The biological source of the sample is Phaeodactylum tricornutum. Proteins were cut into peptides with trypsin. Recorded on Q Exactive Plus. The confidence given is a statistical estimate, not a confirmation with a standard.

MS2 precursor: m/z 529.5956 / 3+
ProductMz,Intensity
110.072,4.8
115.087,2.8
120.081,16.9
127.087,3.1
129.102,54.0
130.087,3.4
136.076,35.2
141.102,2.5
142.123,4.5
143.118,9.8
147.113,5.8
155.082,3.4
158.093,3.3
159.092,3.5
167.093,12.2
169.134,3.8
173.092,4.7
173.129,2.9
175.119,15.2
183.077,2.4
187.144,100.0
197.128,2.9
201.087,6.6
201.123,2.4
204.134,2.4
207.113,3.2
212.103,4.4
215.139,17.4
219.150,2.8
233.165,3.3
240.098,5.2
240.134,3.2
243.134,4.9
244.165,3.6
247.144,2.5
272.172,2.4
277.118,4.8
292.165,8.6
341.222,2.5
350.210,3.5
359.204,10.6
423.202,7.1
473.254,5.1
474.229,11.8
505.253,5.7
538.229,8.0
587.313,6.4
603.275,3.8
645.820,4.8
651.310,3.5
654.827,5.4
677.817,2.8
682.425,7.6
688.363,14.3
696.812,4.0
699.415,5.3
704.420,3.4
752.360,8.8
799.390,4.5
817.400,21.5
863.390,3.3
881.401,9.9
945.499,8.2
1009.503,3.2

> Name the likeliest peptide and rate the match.
TLEAYKETIDTM[Oxidation]R (prob. 0.99)

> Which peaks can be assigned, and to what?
{"y1 +R": 175.119, "y3 +TM[Oxidation]": 423.202, "y3^2": 212.103, "y4 +D": 538.229, "y5 +I": 651.310, "y6 +T": 752.360, "y7 +E": 881.401, "y8 +K": 1009.503, "y8^2": 505.253, "b2 +TL": 215.139, "y1-NH3": 158.093, "y3-CH4SO": 359.204, "y4-CH4SO": 474.229, "y5-CH4SO": 587.313, "y7-CH4SO": 817.400, "y7-H2O": 863.390, "y8-CH4SO": 945.499, "y8-CH4SO^2": 473.254, "y11-H2O^2": 677.817, "b2-H2O": 197.128, "b6-H2O": 688.363, "a2": 187.144, "internal EA-CO": 173.092, "internal EA-H2O": 183.077, "internal EA": 201.087, "internal LE": 243.134, "internal YK": 292.165, "immonium Y": 136.076}

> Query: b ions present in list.
b2.